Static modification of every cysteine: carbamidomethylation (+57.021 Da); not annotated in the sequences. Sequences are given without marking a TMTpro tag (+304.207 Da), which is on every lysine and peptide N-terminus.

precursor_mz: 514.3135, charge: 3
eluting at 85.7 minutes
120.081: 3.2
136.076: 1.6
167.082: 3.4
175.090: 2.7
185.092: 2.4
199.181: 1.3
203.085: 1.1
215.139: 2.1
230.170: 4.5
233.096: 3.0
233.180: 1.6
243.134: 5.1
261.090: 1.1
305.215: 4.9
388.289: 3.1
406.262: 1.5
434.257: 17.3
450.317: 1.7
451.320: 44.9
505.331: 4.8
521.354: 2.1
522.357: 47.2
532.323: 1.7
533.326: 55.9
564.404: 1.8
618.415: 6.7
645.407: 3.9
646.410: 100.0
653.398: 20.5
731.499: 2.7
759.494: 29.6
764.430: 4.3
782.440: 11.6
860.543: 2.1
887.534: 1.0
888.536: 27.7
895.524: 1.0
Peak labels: 175.09 -> internal-MA-CO, 203.09 -> internal-MA, 215.14 -> internal-IE-CO, 233.10 -> internal-EM-CO, 243.13 -> internal-IE, 261.09 -> internal-EM, 305.22 -> cleaved tag, 406.26 -> a1, 434.26 -> b1, 451.32 -> y1, 505.33 -> a2, 522.36 -> y2, 533.33 -> b2, 618.42 -> a3, 646.41 -> b3, 653.40 -> y3, 731.50 -> a4, 759.49 -> b4, 764.43 -> y4-H2O, 782.44 -> y4, 860.54 -> a5, 888.54 -> b5, 895.52 -> y5
Proposed peptide: EVLIEMAK, 0.99
PTMs: only the fixed ones
Theoretical neutral mass: 1539.9191 Da
Intensity explained: 92%

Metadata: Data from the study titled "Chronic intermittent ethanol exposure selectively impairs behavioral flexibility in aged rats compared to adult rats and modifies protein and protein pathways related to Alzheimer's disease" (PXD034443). Derived from Rattus norvegicus. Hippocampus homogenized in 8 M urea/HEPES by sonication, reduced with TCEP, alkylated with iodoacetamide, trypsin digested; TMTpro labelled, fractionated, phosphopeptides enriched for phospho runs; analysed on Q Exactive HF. Experimental condition: material: hippocampus; time: young adult (8 weeks old at start); tmt mix: ethanol gavage and water gavage rats; fraction: 4. The enzyme used for digestion was trypsin. Measured on Q Exactive HF.